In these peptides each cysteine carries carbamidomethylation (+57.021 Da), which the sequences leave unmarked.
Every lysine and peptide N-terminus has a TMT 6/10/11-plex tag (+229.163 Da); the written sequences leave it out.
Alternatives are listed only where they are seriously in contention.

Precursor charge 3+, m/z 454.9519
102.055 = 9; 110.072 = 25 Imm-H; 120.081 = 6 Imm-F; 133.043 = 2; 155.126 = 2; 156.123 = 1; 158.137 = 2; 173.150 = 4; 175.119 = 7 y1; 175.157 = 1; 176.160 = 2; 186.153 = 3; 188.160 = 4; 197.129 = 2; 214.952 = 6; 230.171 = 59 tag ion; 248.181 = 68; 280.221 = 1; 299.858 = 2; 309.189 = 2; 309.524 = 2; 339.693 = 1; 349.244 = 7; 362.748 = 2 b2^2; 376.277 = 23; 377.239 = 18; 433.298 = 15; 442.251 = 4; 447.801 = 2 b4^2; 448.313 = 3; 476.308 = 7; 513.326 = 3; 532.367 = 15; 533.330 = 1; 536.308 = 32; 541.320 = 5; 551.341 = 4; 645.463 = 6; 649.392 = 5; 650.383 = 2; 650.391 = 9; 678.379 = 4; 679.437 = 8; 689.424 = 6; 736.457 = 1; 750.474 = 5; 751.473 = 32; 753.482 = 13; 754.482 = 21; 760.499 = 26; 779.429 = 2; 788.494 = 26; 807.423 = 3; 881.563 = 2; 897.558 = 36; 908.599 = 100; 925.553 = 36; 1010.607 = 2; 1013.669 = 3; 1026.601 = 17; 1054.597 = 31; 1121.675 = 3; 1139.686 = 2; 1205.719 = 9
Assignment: KHLGFFR [strong, 90%]
PTMs: only the fixed ones; Calculated monoisotopic mass: 1361.8338 Da; Explained intensity: 13%; Backbone bonds with an ion: 3 of 6; Taxon: Homo sapiens; Residues whose order the peaks leave open: K1-H2, L3-G4

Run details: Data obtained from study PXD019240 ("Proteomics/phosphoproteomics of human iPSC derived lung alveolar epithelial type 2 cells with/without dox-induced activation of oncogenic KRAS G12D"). Species: Homo sapiens. Sample details: strain: iPSC line with NKX2-1 GFP and SFTPC tdTomato reporters; material: iPSC-derived alveolar epithelial type 2 cells; genotype: doxycycline-inducible KRAS G12D in AAVS1; extract: whole proteome; tmt mix: doxycycline vs vehicle. Proteins were cut into peptides with trypsin. Instrument for these spectra: Q Exactive HF-X. Charge deconvolution was applied to those fragments whose charge was readable.